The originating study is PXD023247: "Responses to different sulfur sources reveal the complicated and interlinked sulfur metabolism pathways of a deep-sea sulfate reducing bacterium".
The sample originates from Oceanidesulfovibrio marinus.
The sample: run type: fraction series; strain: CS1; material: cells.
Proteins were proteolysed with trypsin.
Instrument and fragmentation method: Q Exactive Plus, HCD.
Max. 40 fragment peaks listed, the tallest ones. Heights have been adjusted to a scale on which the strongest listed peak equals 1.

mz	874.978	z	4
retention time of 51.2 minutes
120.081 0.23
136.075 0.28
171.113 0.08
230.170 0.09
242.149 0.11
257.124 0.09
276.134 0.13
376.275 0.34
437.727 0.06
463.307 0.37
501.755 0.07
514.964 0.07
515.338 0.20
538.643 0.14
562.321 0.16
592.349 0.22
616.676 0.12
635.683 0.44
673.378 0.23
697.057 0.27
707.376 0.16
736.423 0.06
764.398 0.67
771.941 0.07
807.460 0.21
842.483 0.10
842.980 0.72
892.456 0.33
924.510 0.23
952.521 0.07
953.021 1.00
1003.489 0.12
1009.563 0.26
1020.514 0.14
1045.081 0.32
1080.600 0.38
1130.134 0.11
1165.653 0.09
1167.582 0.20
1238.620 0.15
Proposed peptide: [TMT6plex]-SLELK[TMT6plex]PESEAAAYGLAAVAFQQGDESK[TMT6plex]
ID confidence: 99%
Elemental formula: C147[13C]12H253N34[15N]3O50 | Calculated monoisotopic mass: 3495.8706 Da | Share of listed intensity explained: 82% | Bonds covered: 19 of 26 | Source protein: PEP-CTERM system TPR-repeat protein PrsT (prsT, A0A6P1ZFK3) | Protein positions: 231-257 | Taxon: Oceanidesulfovibrio marinus | Precursor neutral mass: 3495.883 Da | Order taken from the database: S1-K5, P6-E9
Interpreted peaks: 120.081 [imm. F], 136.075 [imm. Y], 171.113 [int. GL], 230.170 [tag ion], 242.149 [int. GLA], 257.124 [int. QQ], 276.134 [int. FQ], 376.275 [y1], 437.727 [y6-H2O^2], 463.307 [y2], 501.755 [y7-H2O^2], 515.338 [b5^2], 592.349 [y3], 707.376 [y4], 736.423 [b9^2], 764.398 [y5], 771.941 [b10^2], 807.460 [b11^2], 842.980 [b12^2], 892.456 [y6], 924.510 [b13^2], 953.021 [b14^2], 1003.489 [y7-NH3], 1009.563 [b15^2], 1020.514 [y7], 1045.081 [b16^2], 1080.600 [b17^2], 1130.134 [b18^2], 1165.653 [b19^2], 1167.582 [y8], 1238.620 [y9]